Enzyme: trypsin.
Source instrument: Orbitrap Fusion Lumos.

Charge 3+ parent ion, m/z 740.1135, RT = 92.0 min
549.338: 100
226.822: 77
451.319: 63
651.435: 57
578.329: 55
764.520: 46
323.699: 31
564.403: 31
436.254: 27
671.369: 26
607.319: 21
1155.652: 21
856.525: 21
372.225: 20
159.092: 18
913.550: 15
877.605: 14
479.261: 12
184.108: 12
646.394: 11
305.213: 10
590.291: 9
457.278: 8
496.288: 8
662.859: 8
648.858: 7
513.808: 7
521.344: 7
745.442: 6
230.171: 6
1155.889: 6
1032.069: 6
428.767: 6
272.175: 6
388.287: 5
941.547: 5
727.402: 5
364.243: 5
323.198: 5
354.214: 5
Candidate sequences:
1. [TMTpro]-MLPPLGNQWIISIK[TMTpro]	99%
Mods: a TMTpro tag on the N-terminus and a TMTpro tag on K14 | Calculated mass: 2217.3205 Da | Intensity explained: 59% | Bond coverage: 11 of 13 | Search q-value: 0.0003 | Measured neutral mass: 2217.319 Da | Residues whose order the peaks leave open: P4-L5, N7-Q8
Assigned peaks: 451.319 = y1 | 564.403 = y2 | 651.435 = y3 | 764.520 = y4 | 877.605 = y5 | 436.254 = b1 | 549.338 = b2 | 646.394 = b3 | 856.525 = b5 | 913.550 = b6 | 1155.652 = b8 | 521.344 = a2 | 479.261 = internal PPLGN | 607.319 = internal PPLGNQ | 159.092 = W immonium | 305.213 = tag ion